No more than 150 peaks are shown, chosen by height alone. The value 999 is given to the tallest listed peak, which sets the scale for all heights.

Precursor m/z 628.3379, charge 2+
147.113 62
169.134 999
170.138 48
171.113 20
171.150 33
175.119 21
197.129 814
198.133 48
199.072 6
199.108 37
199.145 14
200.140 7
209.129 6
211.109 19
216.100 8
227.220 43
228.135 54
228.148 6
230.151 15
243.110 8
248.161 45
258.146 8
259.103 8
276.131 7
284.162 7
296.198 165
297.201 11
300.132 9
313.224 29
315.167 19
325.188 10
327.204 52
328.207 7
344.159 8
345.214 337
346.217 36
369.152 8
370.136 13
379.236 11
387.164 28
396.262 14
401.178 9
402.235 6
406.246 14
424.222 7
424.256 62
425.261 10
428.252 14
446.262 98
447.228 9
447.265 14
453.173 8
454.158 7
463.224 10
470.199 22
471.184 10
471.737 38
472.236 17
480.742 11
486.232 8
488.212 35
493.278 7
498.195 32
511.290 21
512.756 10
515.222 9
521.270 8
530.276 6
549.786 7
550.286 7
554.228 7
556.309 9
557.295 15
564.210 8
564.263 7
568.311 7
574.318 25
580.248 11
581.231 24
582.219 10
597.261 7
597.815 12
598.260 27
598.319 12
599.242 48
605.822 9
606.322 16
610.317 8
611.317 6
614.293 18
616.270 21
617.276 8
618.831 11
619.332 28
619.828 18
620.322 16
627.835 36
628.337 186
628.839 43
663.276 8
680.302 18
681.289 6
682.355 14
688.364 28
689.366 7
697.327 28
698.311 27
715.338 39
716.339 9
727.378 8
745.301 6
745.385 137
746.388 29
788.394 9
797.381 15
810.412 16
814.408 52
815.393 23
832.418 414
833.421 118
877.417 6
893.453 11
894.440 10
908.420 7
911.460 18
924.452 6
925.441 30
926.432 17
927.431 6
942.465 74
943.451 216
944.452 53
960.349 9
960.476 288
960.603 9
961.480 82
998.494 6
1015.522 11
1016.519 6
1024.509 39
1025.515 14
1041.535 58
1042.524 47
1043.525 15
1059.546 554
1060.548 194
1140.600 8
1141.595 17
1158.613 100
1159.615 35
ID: PVVQSGNQTPTK
Confidence in the match: 0.99
Modified residues: none
Error: +3.5 ppm
Matched intensity: 85%
Cleavages seen: 11 of 11
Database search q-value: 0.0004
Protein match: Wu:fi42e03 (wu:fi42e03, F1QPC7)
Protein positions: 511-522
Species: Danio rerio
Annotated peaks:
* 147.113 = y1
* 248.161 = y2
* 345.214 = y3
* 446.262 = y4
* 574.318 = y5
* 688.364 = y6
* 745.385 = y7
* 832.418 = y8
* 960.476 = y9
* 480.742 = y9(2+)
* 1059.546 = y10
* 530.276 = y10(2+)
* 1158.613 = y11
* 197.129 = b2
* 296.198 = b3
* 424.256 = b4
* 511.290 = b5
* 568.311 = b6
* 682.355 = b7
* 810.412 = b8
* 911.460 = b9
* 230.151 = y2-H2O
* 327.204 = y3-H2O
* 428.252 = y4-H2O
* 556.309 = y5-H2O
* 557.295 = y5-NH3
* 727.378 = y7-H2O
* 814.408 = y8-H2O
* 815.393 = y8-NH3
* 942.465 = y9-H2O
* 943.451 = y9-NH3
* 471.737 = y9-H2O(2+)
* 1041.535 = y10-H2O
* 1042.524 = y10-NH3
* 521.270 = y10-H2O(2+)
* 1140.600 = y11-H2O
* 1141.595 = y11-NH3
* 406.246 = b4-H2O
* 493.278 = b5-H2O
* 893.453 = b9-H2O
* 894.440 = b9-NH3
* 169.134 = a2
* 396.262 = a4
* 619.332 = parent-H2O(2+)
* 628.337 = parent(2+)
* 171.113 = internal-TP-CO
* 171.150 = internal-VV-CO
* 199.108 = internal-TP
* 199.145 = internal-VV
* 200.140 = internal-VQ-CO
* 216.100 = internal-QS
* 228.135 = internal-VQ
* 243.110 = internal-NQ
* 259.103 = internal-SGN
* 300.132 = internal-GNQ
* 315.167 = internal-VQS
* 344.159 = internal-NQT
* 387.164 = internal-QSGN
* 401.178 = internal-GNQT
* 170.138 = a2 M+1
* 198.133 = b2 M+1
* 297.201 = b3 M+1
* 328.207 = y3-H2O M+1
* 346.217 = y3 M+1
* 425.261 = b4 M+1
* 447.265 = y4 M+1
* 472.236 = y9-H2O(2+) M+1
* 628.839 = parent(2+) M+1
* 689.366 = y6 M+1
* 746.388 = y7 M+1
* 833.421 = y8 M+1
* 944.452 = y9-NH3 M+1
* 961.480 = y9 M+1
* 1043.525 = y10-NH3 M+1
* 1060.548 = y10 M+1
* 1159.615 = y11 M+1

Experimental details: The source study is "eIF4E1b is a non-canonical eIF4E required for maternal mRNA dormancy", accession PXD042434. The sample was obtained from Danio rerio. The proteins underwent trypsin digestion. Acquired with HCD fragmentation.